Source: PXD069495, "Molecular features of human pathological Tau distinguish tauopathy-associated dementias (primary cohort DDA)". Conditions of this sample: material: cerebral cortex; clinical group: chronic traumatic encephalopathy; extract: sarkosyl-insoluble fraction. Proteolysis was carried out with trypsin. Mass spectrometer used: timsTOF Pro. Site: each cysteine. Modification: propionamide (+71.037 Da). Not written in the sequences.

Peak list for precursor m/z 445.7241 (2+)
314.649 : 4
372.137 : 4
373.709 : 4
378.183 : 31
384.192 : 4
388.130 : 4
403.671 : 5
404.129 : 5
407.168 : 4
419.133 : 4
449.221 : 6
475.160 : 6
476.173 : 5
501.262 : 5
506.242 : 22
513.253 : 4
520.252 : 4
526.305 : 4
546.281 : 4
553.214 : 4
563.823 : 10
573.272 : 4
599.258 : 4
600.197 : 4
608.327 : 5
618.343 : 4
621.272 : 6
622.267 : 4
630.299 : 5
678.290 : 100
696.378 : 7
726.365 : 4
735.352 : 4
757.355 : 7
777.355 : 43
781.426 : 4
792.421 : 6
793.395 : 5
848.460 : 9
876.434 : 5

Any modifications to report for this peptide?
No.

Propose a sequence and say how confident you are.
IVGDGACGK (99%)

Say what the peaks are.
y3 378.183
y4 449.221
y5 506.242
y6 621.272
y7 678.290
y8 777.355

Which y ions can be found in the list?
y3, y4, y5, y6, y7 and y8.

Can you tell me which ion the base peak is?
That's y7 at m/z 678.290, in other words the last 7 residues (GDGACGK), charge 1+.